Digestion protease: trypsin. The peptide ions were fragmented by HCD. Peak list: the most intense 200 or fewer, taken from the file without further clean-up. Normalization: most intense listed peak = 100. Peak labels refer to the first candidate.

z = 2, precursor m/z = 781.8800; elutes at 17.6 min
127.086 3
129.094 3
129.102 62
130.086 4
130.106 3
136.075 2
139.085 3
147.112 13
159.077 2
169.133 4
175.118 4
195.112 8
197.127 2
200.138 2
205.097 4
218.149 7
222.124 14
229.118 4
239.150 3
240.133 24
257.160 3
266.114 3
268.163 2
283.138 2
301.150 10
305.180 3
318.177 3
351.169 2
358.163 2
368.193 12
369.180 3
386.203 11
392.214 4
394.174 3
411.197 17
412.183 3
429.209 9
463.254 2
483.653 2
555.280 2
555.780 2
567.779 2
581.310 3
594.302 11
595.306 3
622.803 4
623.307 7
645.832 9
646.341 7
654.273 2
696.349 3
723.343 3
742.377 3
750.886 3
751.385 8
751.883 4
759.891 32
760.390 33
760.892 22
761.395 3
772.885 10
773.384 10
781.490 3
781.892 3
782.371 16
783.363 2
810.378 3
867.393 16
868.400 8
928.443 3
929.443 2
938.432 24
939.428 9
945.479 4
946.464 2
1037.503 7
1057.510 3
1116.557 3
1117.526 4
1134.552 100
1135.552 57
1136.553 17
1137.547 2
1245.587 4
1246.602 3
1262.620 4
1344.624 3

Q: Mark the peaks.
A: [(175.118, "y1 +R"), (594.302, "y5"), (723.343, "y6 +E"), (810.378, "y7 +S"), (867.393, "y8 +G"), (938.432, "y9 +A"), (1037.503, "y10 +V"), (1134.552, "y11 +P"), (567.779, "y11(2+)"), (1262.620, "y12 +Q"), (301.150, "b2 +[Carbamyl]-EK"), (429.209, "b3 +Q"), (1116.557, "y11-18"), (1117.526, "y11-17"), (1245.587, "y12-17"), (622.803, "y12-18(2+)"), (623.307, "y12-17(2+)"), (283.138, "b2-18"), (411.197, "b3-18"), (412.183, "b3-17"), (368.193, "b7-18(2+)"), (772.885, "prec-18(2+)"), (169.133, "int. PV-28"), (197.127, "int. PV"), (257.160, "int. KQ"), (268.163, "int. PVA"), (136.075, "imm. Y"), (595.306, "y5 M+1"), (773.384, "prec-18(2+) M+1"), (868.400, "y8 M+1"), (939.428, "y9 M+1"), (1135.552, "y11 M+1"), (1136.553, "y11 M+2"), (1137.547, "y11 M+3")]

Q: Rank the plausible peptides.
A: {"[Carbamyl]-EKQPVAGSEGAQYR": "99%"}

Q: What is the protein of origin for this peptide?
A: Testin (TES, Q9UGI8), residues 133 to 146.

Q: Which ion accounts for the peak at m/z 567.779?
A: m/z 567.779: y11(2+), the last 11 residues (PVAGSEGAQYR), charge 2+.

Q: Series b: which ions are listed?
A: b2 and b3.